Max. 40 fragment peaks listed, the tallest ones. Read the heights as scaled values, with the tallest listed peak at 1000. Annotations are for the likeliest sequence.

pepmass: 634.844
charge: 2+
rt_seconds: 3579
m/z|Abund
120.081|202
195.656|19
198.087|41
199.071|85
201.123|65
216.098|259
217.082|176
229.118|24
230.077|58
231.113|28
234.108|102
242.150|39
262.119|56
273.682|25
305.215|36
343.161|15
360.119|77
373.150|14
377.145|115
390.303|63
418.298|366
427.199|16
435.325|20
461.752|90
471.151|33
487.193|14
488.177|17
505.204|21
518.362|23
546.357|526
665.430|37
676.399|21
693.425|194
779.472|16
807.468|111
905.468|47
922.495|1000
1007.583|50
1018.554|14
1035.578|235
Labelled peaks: 234.108: y2, 418.298: b1, 546.357: b2, 693.425: b3, 807.468: b4, 922.495: b5, 1035.578: b6, 216.098: y2-H2O, 217.082: y2-NH3, 676.399: b3-NH3, 905.468: b5-NH3, 1018.554: b6-NH3, 390.303: a1, 518.362: a2, 665.430: a3, 779.472: a4, 1007.583: a6, 201.123: internal DL-CO, 229.118: internal DL, 230.077: internal ND, 242.150: internal LQ, 262.119: internal FN, 343.161: internal NDL, 377.145: internal FND, 505.204: internal QFND, 120.081: imm. F, 305.215: whole tag
Suggested sequence: [TMTpro]-IQFNDLQS
Certainty: 0.99
Modifications: a TMTpro tag on the N-terminus; Elemental formula: C50[13C]7H90N12[15N]2O18; Bond coverage: 6 of 7; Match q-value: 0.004; Species: Mus musculus; Observed mass: 1267.673 Da; Cleavage: one end was not made by the enzyme; Order not shown by the fragments: Q7-S8

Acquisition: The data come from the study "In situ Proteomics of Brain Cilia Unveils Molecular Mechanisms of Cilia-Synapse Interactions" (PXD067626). This sample is of Mus musculus origin. Sample conditions: extract: streptavidin-enriched biotinylated proteins; fraction: fraction 5. Digested with trypsin. Peptide fragmentation: HCD.